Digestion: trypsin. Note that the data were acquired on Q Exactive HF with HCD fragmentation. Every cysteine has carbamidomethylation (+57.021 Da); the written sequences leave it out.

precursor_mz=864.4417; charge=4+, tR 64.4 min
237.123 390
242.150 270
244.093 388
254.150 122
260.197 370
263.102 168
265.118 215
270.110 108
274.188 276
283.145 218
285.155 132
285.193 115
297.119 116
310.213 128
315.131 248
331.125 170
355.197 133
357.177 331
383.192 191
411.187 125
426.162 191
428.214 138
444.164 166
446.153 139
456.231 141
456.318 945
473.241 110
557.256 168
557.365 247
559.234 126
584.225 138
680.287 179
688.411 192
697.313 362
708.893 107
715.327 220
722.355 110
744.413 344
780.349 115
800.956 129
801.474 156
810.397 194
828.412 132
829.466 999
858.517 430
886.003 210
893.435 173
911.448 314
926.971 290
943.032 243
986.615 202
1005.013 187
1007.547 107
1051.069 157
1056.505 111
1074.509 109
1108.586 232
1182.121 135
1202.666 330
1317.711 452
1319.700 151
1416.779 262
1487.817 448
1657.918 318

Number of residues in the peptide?
Number of residues: 32.

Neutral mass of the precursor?
Result 3453.738 Da; calc: (m/z − 1.00728) × 4.

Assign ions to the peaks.
- y16(2+), 829.47
- y4, 456.32
- y12, 1317.71
- y14, 1487.82
- y8, 858.52
- internal-TY-CO, 237.12
- internal-NE, 244.09
- y2, 260.20
- b7-H2O, 697.31
- y14(2+), 744.41
- b3, 357.18
- y11, 1202.67
- y16, 1657.92
- b9-H2O, 911.45
- internal-GIA, 242.15
- y13, 1416.78
- internal-NEA, 315.13
- y5, 557.37
- y18(2+), 943.03
- y21(2+), 1108.59
- b7, 715.33
- internal-TY, 265.12
- y17(2+), 886.00
- y9, 986.62
- b8-H2O, 810.40
- y6, 688.41
- internal-SEN, 331.13
- b5, 557.26
- internal-FD, 263.10
- y20(2+), 1051.07
- internal-DSEN, 446.15
- b4, 428.21
- y22(2+), 1182.12
- b8, 828.41
- internal-NIG, 285.16
- y15(2+), 800.96
- internal-PVI, 310.21
- b4-NH3, 411.19
- internal-NEA-H2O, 297.12
- b10-H2O, 1074.51
- y19(2+), 1007.55
- y13(2+), 708.89

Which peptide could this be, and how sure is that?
{"INEAEGTITYFDSENIGIAVDSEKGLMTPVIK": "almost certain, 99%"}

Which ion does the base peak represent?
That's y16(2+) at m/z 829.466, in other words the last 16 residues (GIAVDSEKGLMTPVIK), charge 2+.